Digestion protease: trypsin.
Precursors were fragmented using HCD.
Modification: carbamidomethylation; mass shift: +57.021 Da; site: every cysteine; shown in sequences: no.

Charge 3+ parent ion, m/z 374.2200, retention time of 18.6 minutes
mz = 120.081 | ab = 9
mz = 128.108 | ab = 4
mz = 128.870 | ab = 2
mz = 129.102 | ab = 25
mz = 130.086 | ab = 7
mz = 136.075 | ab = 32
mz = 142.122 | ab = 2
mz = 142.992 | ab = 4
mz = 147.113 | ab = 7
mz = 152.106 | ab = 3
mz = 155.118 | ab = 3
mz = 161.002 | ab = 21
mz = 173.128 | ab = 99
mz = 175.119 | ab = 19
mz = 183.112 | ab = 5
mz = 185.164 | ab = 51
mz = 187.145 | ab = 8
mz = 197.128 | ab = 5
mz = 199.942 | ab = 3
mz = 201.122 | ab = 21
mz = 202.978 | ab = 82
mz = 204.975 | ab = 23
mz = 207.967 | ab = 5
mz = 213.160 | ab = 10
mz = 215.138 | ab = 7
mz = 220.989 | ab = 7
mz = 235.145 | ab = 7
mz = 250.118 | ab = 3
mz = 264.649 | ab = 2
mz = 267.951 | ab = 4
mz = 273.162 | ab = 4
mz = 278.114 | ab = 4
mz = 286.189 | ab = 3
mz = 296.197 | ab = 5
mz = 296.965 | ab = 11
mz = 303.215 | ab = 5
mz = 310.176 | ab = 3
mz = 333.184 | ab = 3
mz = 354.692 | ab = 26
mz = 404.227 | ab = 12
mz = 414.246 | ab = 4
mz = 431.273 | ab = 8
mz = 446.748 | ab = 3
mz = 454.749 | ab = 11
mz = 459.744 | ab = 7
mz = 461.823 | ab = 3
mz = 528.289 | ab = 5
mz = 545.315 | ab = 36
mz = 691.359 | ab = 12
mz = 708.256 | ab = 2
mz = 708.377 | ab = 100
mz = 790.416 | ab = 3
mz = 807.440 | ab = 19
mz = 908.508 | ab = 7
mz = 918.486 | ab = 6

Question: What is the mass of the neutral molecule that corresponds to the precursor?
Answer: 1119.638 Da. Working: subtract the proton mass 1.00728 from the m/z, then multiply by 3.

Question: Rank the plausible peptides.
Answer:
- VLTVYNQKR, secure

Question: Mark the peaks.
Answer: 175.12: y1 +R, 303.22: y2 +K, 431.27: y3 +Q, 545.32: y4 +N, 273.16: y4^2+, 708.38: y5 +Y, 354.69: y5^2+, 807.44: y6 +V, 404.23: y6^2+, 454.75: y7^2+ +T, 213.16: b2 +VL, 286.19: y2-NH3, 414.25: y3-NH3, 528.29: y4-NH3, 264.65: y4-NH3^2+, 691.36: y5-NH3, 790.42: y6-NH3, 296.20: b3-H2O, 185.16: a2, 173.13: internal TV-CO, 183.11: internal TV-H2O, 187.15: internal LT-CO, 197.13: internal LT-H2O, 201.12: internal TV, 215.14: internal LT, 250.12: internal YN-CO, 278.11: internal YN, 136.08: Imm-Y

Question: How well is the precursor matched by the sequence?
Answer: Referenced to the computed m/z of 374.2206, the error is -1.7 ppm.